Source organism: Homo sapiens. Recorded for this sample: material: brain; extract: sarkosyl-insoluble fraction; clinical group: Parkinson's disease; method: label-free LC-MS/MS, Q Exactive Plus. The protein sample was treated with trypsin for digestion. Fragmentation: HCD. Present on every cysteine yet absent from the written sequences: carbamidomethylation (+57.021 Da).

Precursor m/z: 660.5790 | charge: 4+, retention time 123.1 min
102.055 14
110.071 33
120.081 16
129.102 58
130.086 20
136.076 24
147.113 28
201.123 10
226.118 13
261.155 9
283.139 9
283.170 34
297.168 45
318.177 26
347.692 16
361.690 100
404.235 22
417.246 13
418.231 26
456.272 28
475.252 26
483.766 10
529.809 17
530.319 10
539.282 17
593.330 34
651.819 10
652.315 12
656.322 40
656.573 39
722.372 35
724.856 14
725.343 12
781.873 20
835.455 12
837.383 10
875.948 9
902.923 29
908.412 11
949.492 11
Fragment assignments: 147.113 is y1 +K, 261.155 is y2 +N, 318.177 is y3 +G, 417.246 is y4 +V, 529.809 is y9++, 724.856 is y12++ +CDD, 781.873 is y13++ +N, 902.923 is y15++ +NQ, 456.272 is b3 +RWL, 593.330 is b4 +H, 297.168 is b4++, 722.372 is b5 +E, 361.690 is b5++, 835.455 is b6 +I, 418.231 is b6++, 949.492 is b7 +N, 475.252 is b7++, 539.282 is b8++ +Q, 129.102 is y1-H2O, 130.086 is y1-NH3, 837.383 is y14-NH3++, 656.322 is parent-NH3++++, 102.055 is Imm-E, 110.071 is Imm-H, 656.573 is parent-NH3++++ 13C
ID: RWLHEINQNCDDVCRILVGNK [99%]
Mods: only the fixed ones
Formula: C111H179N37O34S2
Calculated mass: 2638.2857 Da
Precursor error: +0.5 ppm
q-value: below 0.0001
From protein: Ras-related protein Rab-35 (RAB35, Q15286)
Location: 101-121
Organism: Homo sapiens
Observed mass: 2638.287 Da
Order not shown by the fragments: R1-L3, C10-D12, V13-L17